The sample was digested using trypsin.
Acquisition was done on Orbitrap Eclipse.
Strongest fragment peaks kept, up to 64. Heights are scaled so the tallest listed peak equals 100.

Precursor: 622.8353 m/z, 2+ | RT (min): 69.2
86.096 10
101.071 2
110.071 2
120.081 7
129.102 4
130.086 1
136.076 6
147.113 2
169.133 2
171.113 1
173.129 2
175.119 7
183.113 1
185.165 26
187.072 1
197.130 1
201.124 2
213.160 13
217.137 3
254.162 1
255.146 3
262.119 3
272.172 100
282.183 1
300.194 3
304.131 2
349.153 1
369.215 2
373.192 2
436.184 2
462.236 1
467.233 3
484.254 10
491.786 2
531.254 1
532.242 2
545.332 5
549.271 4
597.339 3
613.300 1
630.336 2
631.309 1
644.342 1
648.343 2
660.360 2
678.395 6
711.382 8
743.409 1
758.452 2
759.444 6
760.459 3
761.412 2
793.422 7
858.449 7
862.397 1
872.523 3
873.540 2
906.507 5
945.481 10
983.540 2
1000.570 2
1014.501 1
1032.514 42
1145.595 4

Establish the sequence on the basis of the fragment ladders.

The neutral mass calculated from the precursor m/z 622.8353 and charge 2+ is 1243.656 Da.

The y-ion series, read from the C-terminus, with a start of 19.018 (water plus a proton):
y1 175.119: +156.101 = R
y2 272.172: +97.053 = P
y4 484.254: +212.082 = a mass that would fit D + P
y5 597.339: +113.085 = L/I
y6 711.382: +114.043 = N
y7 858.449: +147.067 = F
y8 945.481: +87.032 = S
y9 1032.514: +87.033 = S
y10 1145.595: +113.081 = L/I
Mass difference, last y ion to MH+: 99.07 = V

The b ions, taken from the N-terminus, build up from a proton (1.007):
b2 213.160: +212.153 = a mass that would fit L/I + V
b3 300.194: +87.034 = S
b(n) 648.343: +348.149 = residues left unassigned
b(n) 761.412: +113.069 = L/I

Putting the steps together: VLSSFNL[212.082 Da]PR. This is not a full sequence. L stands for leucine or isoleucine, which have the same mass.

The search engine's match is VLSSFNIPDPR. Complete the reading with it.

PD weighs 212.080, for the gap of 212.082.
Whole peptide: calculated 1243.656 Da, measured 1243.656.

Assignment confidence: 99%
Fragment matches: 86.096 Imm-L/I | 120.081 Imm-F | 173.129 internal LS-CO | 175.119 y(1) | 183.113 internal LS-H2O | 185.165 a(2) | 201.124 internal LS | 213.160 b(2) | 254.162 y(2)-H2O | 255.146 y(2)-NH3 | 262.119 internal FN | 272.172 y(2) | 282.183 b(3)-H2O | 300.194 b(3) | 349.153 internal SFN | 369.215 b(4)-H2O | 436.184 internal SSFN | 462.236 internal SFNI | 467.233 y(4)-NH3 | 484.254 y(4) | 597.339 y(5) | 630.336 b(6)-H2O | 631.309 b(6)-NH3 | 648.343 b(6) | 711.382 y(6) | 743.409 b(7)-H2O | 761.412 b(7) | 858.449 y(7) | 945.481 y(8) | 1014.501 y(9)-H2O | 1032.514 y(9) | 1145.595 y(10)